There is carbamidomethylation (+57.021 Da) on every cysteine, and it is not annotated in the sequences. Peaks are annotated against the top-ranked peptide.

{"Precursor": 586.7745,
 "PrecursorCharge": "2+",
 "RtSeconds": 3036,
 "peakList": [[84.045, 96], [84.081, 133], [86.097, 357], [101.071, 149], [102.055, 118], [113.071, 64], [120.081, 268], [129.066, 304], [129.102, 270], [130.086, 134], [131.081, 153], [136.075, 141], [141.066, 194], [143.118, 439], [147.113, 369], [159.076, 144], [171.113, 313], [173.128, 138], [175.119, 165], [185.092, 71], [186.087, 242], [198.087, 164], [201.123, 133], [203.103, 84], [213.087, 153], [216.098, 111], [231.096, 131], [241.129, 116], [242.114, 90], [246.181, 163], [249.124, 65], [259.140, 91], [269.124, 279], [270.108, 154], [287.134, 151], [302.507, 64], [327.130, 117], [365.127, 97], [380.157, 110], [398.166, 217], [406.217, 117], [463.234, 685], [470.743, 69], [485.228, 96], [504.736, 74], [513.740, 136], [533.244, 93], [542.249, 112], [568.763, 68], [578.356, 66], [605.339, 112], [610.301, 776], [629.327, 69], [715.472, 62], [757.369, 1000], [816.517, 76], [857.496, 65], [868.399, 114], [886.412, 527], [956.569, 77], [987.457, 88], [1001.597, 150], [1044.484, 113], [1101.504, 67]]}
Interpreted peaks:
y1 +K	147.113
y2 +V	246.181
y4 +GC	463.234
y5 +F	610.301
y6 +F	757.369
y7 +E	886.412
y8 +T	987.457
y9 +G	1044.484
y10 +G	1101.504
b2 +AG	129.066
b3 +G	186.087
b4 +T	287.134
y1-H2O	129.102
y1-NH3	130.086
y7-H2O	868.399
y8-H2O 2+	485.228
y9-H2O 2+	513.740
y10-H2O 2+	542.249
b4-H2O	269.124
b5-H2O	398.166
a2	101.071
a4	259.140
int(GT-CO)	131.081
int(GT-H2O)	141.066
int(GT)	159.076
int(GGT-H2O)	198.087
int(TE-CO)	203.103
int(TE-H2O)	213.087
int(GGT)	216.098
int(TE)	231.096
int(FGC)	365.127
immonium E-H2O	84.045
immonium K-NH3	84.081
immonium E	102.055
immonium F	120.081
Assignment: AGGTEFFGCVK
ID confidence: very high
Also possible: none in contention
PTMs: only the fixed ones | Monoisotopic mass: 1171.5332 Da | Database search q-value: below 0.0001 | Protein: Uncharacterized protein (103316540, A0A7M7H654)

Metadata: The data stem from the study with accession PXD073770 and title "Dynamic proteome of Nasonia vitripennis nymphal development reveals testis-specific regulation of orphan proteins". Sampled organism(s): Nasonia vitripennis. Proteins were subjected to digestion with trypsin. Instrument: Q Exactive HF.